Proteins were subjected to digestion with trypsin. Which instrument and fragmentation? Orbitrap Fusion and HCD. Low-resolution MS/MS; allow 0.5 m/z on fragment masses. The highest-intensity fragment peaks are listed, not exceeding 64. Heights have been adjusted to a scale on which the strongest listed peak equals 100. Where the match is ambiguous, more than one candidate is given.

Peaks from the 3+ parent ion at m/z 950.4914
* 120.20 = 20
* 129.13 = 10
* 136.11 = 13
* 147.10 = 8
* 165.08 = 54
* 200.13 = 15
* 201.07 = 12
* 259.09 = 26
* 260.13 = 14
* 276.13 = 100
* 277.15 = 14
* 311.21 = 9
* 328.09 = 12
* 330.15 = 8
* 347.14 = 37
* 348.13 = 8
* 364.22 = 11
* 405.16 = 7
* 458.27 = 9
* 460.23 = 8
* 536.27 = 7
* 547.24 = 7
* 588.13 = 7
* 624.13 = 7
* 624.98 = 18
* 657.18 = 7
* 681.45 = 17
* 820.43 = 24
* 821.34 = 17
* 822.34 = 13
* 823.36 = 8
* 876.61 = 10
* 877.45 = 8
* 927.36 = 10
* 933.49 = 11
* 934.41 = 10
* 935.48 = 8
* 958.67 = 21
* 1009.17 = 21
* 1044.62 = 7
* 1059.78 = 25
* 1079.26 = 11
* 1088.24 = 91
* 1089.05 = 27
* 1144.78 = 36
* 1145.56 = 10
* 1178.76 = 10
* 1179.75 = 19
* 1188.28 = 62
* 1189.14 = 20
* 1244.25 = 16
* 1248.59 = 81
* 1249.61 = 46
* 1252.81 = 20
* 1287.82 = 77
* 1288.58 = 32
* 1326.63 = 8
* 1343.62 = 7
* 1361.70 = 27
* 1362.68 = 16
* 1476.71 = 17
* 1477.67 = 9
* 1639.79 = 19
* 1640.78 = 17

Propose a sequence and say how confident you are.
FQAQSLGTTYIYDIPEMFRQSLIK [0.99]

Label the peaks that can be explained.
b2 276.13, y18++ 1088.24, y10 1248.59, y22++ 1287.82, y20++ 1188.28, y10 13C 1249.61, b3 347.14, y19++ 1144.78, y11 1361.70, b2-NH3 259.09, y17++ 1059.78, y13++ 820.43, y15++ 958.67, y16++ 1009.17, y13 1639.79, y10++ 624.98, y11++ 681.45, y13 13C 1640.78, y12 1476.71, y11 13C 1362.68, y2 260.13, immonium Y 136.11, y1-H2O 129.13, y12 13C 1477.67, y4 460.23, b3-NH3 330.15, y1 147.10, b18-H2O++ 1044.62, b6-H2O 657.18, y13+++ 547.24, y5 588.13

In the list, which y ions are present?
y1, y2, y4, y5, y10, y11, y12, y13, y15, y16, y17, y18, y19, y20 and y22.

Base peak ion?
The identity of the m/z 276.13 peak is b2: the first 2 residues (FQ), charge 1+.

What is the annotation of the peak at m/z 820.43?
It is y13++ at m/z 820.43: the last 13 residues (YDIPEMFRQSLIK), charge 2+.

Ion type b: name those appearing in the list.
b2 and b3.